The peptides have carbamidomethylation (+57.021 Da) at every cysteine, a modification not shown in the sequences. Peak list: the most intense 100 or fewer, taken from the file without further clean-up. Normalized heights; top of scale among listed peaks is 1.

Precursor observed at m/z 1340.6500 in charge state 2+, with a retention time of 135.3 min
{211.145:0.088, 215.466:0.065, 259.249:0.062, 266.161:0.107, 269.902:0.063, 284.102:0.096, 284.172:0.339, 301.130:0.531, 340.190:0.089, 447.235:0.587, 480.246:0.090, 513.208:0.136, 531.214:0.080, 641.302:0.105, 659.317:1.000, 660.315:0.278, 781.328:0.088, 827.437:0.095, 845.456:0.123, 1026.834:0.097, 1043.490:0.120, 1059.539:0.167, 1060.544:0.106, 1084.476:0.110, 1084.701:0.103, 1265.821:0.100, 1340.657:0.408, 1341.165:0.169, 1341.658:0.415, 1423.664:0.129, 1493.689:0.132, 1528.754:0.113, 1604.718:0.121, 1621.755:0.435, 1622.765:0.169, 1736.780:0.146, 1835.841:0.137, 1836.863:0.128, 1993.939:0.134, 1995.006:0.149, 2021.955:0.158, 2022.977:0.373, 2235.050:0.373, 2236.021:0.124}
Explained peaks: 284.172 y2 +HK, 447.235 y3 +Y, 659.317 y5 +PD, 1493.689 y12, 1621.755 y13 +Q, 1736.780 y14 +D, 1835.841 y15 +V, 211.145 b2 +PL, 340.190 b3 +E, 845.456 b8, 1059.539 b10 +VD, 1528.754 b14, 2021.955 b18, 266.161 y2-H2O, 641.302 y5-H2O, 1604.718 y13-NH3, 480.246 b5-H2O, 827.437 b8-H2O, 1340.657 parent 2+, 301.130 internal YH, 513.208 internal PDYH, 660.315 y5 iso1, 1060.544 b10 iso1, 1341.165 parent 2+ iso1, 1341.658 parent 2+ iso2, 1622.765 y13 iso1
ID: PLEGTSFIVDQANRPHCVPDYHK (90%)
Mods: only the fixed ones
Monoisotopic mass: 2679.2864 Da
Precursor mass error: -0.3 ppm
Source protein: Zyxin (ZYX, Q15942)
Position in protein: 476-498
Species: Homo sapiens
Precursor neutral mass: 2679.285 Da
Order taken from the database: P1-L2, G4-I8, A12-R14, P15-V18, P19-D20, H22-K23

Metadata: Species: Homo sapiens. Sample details: material: eutopic endometrial stromal cells; clinical group: control (no endometriosis); method: SILAC spike-in standard, Q Exactive LC-MS/MS. The peptides result from digestion with trypsin. Fragment ions were generated by HCD.